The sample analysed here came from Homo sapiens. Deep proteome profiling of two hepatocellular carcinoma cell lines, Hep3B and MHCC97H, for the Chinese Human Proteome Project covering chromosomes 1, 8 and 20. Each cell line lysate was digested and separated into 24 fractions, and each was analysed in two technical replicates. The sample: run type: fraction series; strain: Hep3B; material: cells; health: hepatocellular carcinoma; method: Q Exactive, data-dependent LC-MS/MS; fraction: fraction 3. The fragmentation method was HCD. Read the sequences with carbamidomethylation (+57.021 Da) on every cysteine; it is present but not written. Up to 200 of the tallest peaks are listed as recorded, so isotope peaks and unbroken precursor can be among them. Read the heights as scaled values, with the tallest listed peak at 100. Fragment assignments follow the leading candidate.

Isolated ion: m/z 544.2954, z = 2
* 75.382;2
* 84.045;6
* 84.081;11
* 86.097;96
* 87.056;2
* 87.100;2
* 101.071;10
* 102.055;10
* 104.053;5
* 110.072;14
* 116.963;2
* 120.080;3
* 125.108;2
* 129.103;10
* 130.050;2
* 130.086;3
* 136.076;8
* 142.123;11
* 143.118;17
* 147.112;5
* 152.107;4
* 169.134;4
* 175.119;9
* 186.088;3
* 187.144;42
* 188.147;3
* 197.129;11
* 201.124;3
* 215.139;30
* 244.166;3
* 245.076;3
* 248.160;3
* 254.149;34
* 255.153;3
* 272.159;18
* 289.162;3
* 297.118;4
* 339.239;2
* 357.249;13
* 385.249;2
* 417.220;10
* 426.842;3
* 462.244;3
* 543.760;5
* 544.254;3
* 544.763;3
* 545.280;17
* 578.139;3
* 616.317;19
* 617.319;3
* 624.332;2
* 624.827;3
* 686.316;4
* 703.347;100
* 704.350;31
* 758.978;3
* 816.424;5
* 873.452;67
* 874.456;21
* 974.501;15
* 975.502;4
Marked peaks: 175.119: y1 +R; 289.162: y2 +N; 417.220: y3 +Q; 616.317: y5 +AQ; 703.347: y6 +S; 816.424: y7 +I; 873.452: y8 +G; 974.501: y9 +T; 215.139: b2 +LT; 272.159: b3 +G; 686.316: y6-NH3; 197.129: b2-H2O; 254.149: b3-H2O; 187.144: a2; 244.166: a3; 201.124: int(IS); 84.045: imm(Q-NH3); 86.097: imm(L/I); 87.056: imm(N); 101.071: imm(Q); 87.100: imm(L/I) isotope; 188.147: a2 isotope; 255.153: b3-H2O isotope; 617.319: y5 isotope; 704.350: y6 isotope; 874.456: y8 isotope; 975.502: y9 isotope
Interpretation: LTGISAQQNR - 0.99
PTMs: none
Monoisotopic mass: 1086.5782 Da
Cleavages seen: 8 of 9
Species: Homo sapiens